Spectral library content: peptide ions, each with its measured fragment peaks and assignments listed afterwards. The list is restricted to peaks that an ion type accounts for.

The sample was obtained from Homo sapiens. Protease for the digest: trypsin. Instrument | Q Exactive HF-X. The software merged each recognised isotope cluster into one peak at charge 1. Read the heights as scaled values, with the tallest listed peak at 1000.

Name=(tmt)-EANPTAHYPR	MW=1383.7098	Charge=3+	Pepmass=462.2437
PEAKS
mz 102.0552 intens 94 "Imm-E"
mz 110.0715 intens 174 "Imm-H"
mz 175.1195 intens 189 "y1"
mz 230.1710 intens 1000 "tag ion"
mz 255.1463 intens 63 "y2-17"
mz 272.1726 intens 104 "y2"
mz 359.2137 intens 64 "b1"
mz 435.2361 intens 84 "y3"
mz 544.2947 intens 311 "b3"
mz 572.2971 intens 123 "y4"
mz 643.3322 intens 61 "y5"
END
Estimated confidence: confident, 99%